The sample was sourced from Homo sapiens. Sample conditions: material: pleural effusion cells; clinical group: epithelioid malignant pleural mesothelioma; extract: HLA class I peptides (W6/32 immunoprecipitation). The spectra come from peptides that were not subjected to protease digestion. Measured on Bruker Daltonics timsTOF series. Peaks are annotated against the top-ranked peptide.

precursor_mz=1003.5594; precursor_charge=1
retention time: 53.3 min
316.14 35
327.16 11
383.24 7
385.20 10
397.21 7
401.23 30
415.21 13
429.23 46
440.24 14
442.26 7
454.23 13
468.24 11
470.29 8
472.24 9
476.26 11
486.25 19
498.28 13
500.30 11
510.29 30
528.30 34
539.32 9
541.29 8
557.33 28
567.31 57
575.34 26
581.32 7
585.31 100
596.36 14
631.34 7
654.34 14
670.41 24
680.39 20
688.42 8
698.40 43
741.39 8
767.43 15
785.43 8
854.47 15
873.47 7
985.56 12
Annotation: 476.26 is y5, 575.34 is y6, 688.42 is y7, 316.14 is b3, 429.23 is b4, 528.30 is b5, 585.31 is b6, 698.40 is b7, 785.43 is b8, 401.23 is y4-H2O, 557.33 is y6-H2O, 670.41 is y7-H2O, 510.29 is b5-H2O, 567.31 is b6-H2O, 680.39 is b7-H2O, 767.43 is b8-H2O, 854.47 is b9-H2O, 500.30 is a5, 985.56 is prec-H2O, 385.20 is internal DIVG
Suggested sequence: SIDIVGISSL
Reliability: very strong
Modifications: none
Precursor mass error: -7.6 ppm
Intensity explained: 73%
Bonds covered: 6 of 9
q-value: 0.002
Protein match: Sentrin-specific protease 7 (SENP7, Q9BQF6)
Residues: 399-408